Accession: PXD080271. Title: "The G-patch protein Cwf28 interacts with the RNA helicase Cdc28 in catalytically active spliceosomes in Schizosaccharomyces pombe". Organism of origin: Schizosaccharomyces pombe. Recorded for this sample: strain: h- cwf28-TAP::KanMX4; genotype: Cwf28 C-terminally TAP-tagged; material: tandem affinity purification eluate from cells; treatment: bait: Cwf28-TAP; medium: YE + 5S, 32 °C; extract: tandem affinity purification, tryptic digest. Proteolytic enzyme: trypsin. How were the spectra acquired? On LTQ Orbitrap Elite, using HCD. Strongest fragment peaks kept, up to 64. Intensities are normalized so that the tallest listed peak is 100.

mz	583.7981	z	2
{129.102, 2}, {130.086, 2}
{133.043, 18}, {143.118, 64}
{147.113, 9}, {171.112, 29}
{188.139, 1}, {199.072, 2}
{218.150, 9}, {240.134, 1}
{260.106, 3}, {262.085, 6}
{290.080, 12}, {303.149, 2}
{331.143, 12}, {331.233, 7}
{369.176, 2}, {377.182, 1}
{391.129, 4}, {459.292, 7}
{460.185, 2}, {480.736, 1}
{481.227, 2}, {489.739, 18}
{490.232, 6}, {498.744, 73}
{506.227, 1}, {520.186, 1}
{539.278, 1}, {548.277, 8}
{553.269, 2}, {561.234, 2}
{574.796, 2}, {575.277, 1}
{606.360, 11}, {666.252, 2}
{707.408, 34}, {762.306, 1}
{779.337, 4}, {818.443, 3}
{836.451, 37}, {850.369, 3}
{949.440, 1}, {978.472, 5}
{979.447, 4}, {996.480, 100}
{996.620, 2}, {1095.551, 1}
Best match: AVC[Carbamidomethyl]ETFQLAK [0.99]
Modifications: carbamidomethylation on C3; Molecular formula: C51H83N13O16S; Calculated mass: 1165.5801 Da; Precursor mass error: +1.3 ppm; Bonds covered: 9 of 9; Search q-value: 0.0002; Measured neutral mass: 1165.582 Da; Order taken from the database: none
Ion assignments: 996.480 (y8) | 498.744 (y8++) | 143.118 (a2) | 836.451 (y7) | 707.408 (y6) | 171.112 (b2) | 133.043 (imm(C(cam))) | 489.739 (y8-H2O++) | 331.143 (b3) | 290.080 (int C[Carbamidomethyl]E) | 606.360 (y5) | 218.150 (y2) | 147.113 (y1) | 548.277 (y9++) | 459.292 (y4) | 331.233 (y3) | 490.232 (y8-NH3++) | 262.085 (int C[Carbamidomethyl]E-CO) | 978.472 (y8-H2O) | 391.129 (int C[Carbamidomethyl]ET) | 979.447 (y8-NH3) | 818.443 (y7-H2O) | 260.106 (int VC[Carbamidomethyl]) | 303.149 (a3) | 129.102 (y1-H2O) | 460.185 (b4) | 130.086 (y1-NH3) | 561.234 (b5) | 574.796 (precursor-H2O++) | 575.277 (precursor-NH3++) | 539.278 (y9-H2O++) | 949.440 (b8) | 377.182 (int TFQ) | 1095.551 (y9) | 506.227 (int ETFQ)